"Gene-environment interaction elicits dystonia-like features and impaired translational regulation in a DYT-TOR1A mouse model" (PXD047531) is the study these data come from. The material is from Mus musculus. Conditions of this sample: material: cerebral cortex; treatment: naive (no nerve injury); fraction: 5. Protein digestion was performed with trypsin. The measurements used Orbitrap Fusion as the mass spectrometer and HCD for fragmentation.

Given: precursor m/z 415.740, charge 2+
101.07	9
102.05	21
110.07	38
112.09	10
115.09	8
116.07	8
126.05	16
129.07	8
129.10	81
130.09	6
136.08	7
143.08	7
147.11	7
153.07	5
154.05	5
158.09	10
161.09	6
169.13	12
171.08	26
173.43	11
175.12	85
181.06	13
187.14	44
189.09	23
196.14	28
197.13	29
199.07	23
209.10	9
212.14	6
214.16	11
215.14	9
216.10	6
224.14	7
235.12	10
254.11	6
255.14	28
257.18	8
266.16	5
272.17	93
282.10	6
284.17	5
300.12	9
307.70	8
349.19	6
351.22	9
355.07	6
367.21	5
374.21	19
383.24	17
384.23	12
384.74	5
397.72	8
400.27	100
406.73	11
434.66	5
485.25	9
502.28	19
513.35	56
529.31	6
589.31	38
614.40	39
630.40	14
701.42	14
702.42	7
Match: TSELPKR (prob. 0.80)
Observed mass: 829.465 Da
Assignments: 102.05 E immonium; 112.09 R-NH3 immonium; 158.09 y1-NH3; 161.09 a2; 171.08 b2-H2O; 175.12 y1; 189.09 b2; 257.18 y4^2; 300.12 b3-H2O; 383.24 y3-NH3; 400.27 y3; 513.35 y4